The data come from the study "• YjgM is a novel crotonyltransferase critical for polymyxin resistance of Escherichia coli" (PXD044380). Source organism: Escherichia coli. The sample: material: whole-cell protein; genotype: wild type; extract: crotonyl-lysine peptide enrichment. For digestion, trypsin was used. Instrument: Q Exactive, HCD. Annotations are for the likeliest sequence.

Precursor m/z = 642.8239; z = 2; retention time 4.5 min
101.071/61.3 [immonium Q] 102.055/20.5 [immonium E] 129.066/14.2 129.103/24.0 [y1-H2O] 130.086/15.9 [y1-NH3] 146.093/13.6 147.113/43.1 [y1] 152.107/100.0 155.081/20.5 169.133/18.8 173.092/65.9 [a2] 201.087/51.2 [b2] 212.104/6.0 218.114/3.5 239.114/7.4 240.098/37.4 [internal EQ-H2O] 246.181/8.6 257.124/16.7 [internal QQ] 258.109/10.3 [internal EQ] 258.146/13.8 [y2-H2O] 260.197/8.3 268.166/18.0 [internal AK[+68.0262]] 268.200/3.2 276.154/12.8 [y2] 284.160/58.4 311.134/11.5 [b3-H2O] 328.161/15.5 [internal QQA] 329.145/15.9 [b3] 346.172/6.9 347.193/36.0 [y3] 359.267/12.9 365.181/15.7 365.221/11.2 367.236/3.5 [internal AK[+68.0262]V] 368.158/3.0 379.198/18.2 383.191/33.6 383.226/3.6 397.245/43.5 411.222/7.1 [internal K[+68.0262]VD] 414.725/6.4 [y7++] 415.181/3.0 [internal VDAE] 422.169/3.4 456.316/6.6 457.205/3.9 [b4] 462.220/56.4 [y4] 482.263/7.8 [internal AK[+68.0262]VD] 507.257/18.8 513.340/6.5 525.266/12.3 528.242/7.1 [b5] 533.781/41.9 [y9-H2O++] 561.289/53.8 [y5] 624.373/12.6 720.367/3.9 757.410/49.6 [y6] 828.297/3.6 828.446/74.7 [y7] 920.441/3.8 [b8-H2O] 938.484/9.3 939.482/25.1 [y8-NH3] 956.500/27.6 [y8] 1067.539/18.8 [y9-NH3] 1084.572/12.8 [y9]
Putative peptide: AEQQAK[+68.0262]VDAEK
ID confidence: 0.99
Modified residues: crotonylation on K6 | Formula: C54H89N15O21 | Intensity explained: 64% | Cleavages seen: 9 of 10 | Source protein: Periplasmic chaperone PpiD (ppiD, P0ADY1) | Taxon: Escherichia coli | Order taken from the database: A1-E2